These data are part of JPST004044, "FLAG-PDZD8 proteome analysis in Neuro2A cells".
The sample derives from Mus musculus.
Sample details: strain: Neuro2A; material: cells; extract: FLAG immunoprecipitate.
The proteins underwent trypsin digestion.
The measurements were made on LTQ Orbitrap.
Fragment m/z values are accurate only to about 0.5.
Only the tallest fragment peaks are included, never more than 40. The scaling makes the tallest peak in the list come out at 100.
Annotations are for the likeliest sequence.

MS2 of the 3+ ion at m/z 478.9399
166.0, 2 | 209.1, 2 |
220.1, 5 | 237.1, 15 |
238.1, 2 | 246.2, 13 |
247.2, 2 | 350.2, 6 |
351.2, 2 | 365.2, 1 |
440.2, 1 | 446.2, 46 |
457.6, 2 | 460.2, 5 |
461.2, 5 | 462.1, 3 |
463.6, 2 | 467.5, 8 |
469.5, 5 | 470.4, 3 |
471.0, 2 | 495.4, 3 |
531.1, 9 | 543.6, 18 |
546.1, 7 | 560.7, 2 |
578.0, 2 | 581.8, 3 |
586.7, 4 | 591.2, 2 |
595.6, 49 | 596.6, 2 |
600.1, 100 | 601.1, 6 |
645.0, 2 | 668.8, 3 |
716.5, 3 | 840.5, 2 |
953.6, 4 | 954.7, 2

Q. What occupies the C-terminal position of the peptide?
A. K = lysine.

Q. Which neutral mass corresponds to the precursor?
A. Taking the proton mass 1.00728 off the m/z and then multiplying by 3 gives 1433.798 Da.

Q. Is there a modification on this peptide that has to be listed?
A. No, none to report.

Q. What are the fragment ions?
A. 246.2 [y2+ +VK] | 446.2 [y4+ +AE] | 543.6 [y10++] | 600.1 [y11++ +L] | 237.1 [b2+ +VH] | 350.2 [b3+ +L] | 495.4 [b9++] | 531.1 [b10++ +A] | 595.6 [b11++ +E] | 645.0 [b12++ +V] | 351.2 [b3+ 13C]

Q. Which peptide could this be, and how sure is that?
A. VHLSRPEAVAEVK
Est. probability: 0.99

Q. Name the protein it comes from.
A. Protrudin (Zfyve27, Q3TXX3), residues 143 to 155.

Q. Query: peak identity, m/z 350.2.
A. For m/z 350.2, the assignment is b3+: the first 3 residues (VHL), charge 1+.

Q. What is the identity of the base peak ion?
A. For m/z 600.1, the assignment is y11++: the last 11 residues (LSRPEAVAEVK), charge 2+.